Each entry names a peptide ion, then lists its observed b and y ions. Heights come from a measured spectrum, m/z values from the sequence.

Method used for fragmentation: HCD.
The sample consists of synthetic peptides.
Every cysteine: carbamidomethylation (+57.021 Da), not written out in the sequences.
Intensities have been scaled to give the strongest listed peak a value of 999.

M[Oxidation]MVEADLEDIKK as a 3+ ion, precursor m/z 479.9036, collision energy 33
147.113 729 y1
194.650 110 y3++
252.163 110 y4++
275.208 659 y2
279.083 799 b2
373.226 390 y6++
378.152 490 b3
388.292 480 y3
430.740 70 y7++
466.258 180 y8++
503.319 939 y4
507.194 280 b4
530.780 160 y9++
578.231 250 b5
580.314 230 y10++
632.361 999 y5
693.258 450 b6
745.445 420 y6
860.472 450 y7
931.509 500 y8
1060.552 320 y9
1159.620 40 y10

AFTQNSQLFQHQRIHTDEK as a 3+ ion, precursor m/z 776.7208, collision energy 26
147.113 60 y1
219.113 150 b2
276.155 100 y2
320.160 80 b3
646.329 50 y10++
719.863 100 y11++
776.405 999 y12++
840.434 80 y13++
883.950 320 y14++
918.966 40 b15++
940.972 619 y15++
1005.001 240 y16++
1027.004 110 b17++
1055.525 609 y17++

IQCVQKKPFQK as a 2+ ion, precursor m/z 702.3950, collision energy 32
147.113 94 y1
242.150 716 b2
275.171 151 y2
402.181 471 b3
422.240 75 y3
501.249 75 b4
501.808 19 y8++
519.293 999 y4
581.824 452 y9++
645.853 302 y10++
647.388 358 y5
775.482 264 y6
885.497 264 b7
903.541 245 y7
982.550 19 b8
1002.609 264 y8
1129.619 57 b9
1162.640 641 y9

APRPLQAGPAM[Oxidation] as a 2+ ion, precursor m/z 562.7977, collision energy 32
166.053 999 y1
169.097 100 b2
237.090 190 y2
325.198 230 b3
332.200 90 b6++
334.143 649 y3
367.719 80 b7++
391.165 350 y4
396.230 200 b8++
422.251 20 b4
444.756 130 b9++
462.202 100 y5
480.275 50 b10++
527.279 20 y10++
535.335 110 b5
590.260 20 y6
663.394 350 b6
734.431 270 b7
791.452 989 b8
800.397 40 y8
888.505 30 b9
956.498 10 y9
959.542 300 b10

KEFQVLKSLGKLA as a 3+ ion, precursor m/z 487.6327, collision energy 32
203.139 957 y2
258.145 167 b2
331.234 125 y3
358.737 83 y7++
388.255 416 y4
480.779 83 b8++
501.340 208 y5
533.272 333 b4
565.832 167 b10++
588.372 750 y6
602.377 333 y11++
629.880 999 b11++
632.340 791 b5
666.898 208 y12++
716.466 541 y7
745.424 458 b6
829.551 208 y8
873.519 125 b7
928.619 125 y9
1130.657 167 b10

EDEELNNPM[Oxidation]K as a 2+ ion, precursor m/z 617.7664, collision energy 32
147.113 220 y1
245.077 260 b2
294.148 120 y2
366.689 20 y6++
374.119 150 b3
391.201 999 y3
503.162 70 b4
505.244 300 y4
619.287 619 y5
730.289 20 b6
732.371 539 y6
861.413 270 y7
990.456 150 y8
1105.483 50 y9

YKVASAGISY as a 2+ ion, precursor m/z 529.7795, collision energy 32
182.081 949 y1
269.113 999 y2
292.166 110 b2
339.184 40 b7++
391.234 70 b3
439.243 40 b9++
462.271 50 b4
549.303 50 b5
620.340 90 b6
677.362 330 b7
790.446 270 b8
877.478 100 b9
895.488 20 y9

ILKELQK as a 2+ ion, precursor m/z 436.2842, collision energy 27
147.113 110 y1
227.175 210 b2
275.171 30 y2
323.200 170 y5++
379.742 310 y6++
388.255 70 y3
484.313 40 b4
517.298 200 y4
597.397 30 b5
645.393 999 y5
725.456 50 b6
758.477 470 y6

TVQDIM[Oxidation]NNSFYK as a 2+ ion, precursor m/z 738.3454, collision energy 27
147.113 307 y1
201.123 876 b2
310.176 461 y2
329.182 353 b3
444.209 415 b4
457.245 215 y3
460.203 123 y7++
516.745 123 y8++
544.277 292 y4
557.293 92 b5
638.287 999 y10++
658.320 246 y5
687.822 77 y11++
704.328 46 b6
772.362 615 y6
919.398 999 y7
1032.482 461 y8
1147.509 938 y9
1275.567 799 y10

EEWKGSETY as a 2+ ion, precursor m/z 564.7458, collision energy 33
182.081 999 y1
259.092 110 b2
283.129 360 y2
445.172 20 b3
630.288 30 b5
684.320 130 y6
717.320 20 b6
846.363 70 b7
870.399 180 y7

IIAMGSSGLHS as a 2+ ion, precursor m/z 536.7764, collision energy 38
106.050 60 y1
227.175 789 b2
243.109 999 y2
294.143 20 y6++
298.213 300 b3
388.174 20 y8++
413.214 150 y4
500.246 120 y5
587.278 110 y6
644.300 410 y7
775.340 220 y8
846.377 500 y9
959.461 60 y10

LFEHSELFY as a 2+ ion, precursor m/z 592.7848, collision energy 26
182.081 909 y1
261.160 50 b2
329.150 420 y2
372.172 10 b6++
428.714 50 b7++
502.248 40 b8++
527.261 50 b4
614.293 50 b5
743.336 310 b6
856.420 999 b7
924.410 40 y7
1003.488 779 b8
1071.478 20 y8

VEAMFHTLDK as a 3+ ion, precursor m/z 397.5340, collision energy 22
147.113 90 y1
229.118 290 b2
262.140 60 y2
300.155 20 b3
307.169 40 y5++
375.224 30 y3
380.703 170 y6++
446.223 170 y7++
476.271 120 y4
481.742 999 y8++
546.263 500 y9++
613.330 160 y5
760.399 230 y6
816.371 60 b7
891.439 70 y7

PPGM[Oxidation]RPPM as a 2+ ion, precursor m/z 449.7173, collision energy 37
195.113 120 b2
247.111 320 y2
278.139 80 b5++
326.665 40 b6++
344.164 639 y3
401.191 999 y7++
500.265 200 y4
555.271 80 b5
647.300 160 y5
704.322 999 y6
801.375 959 y7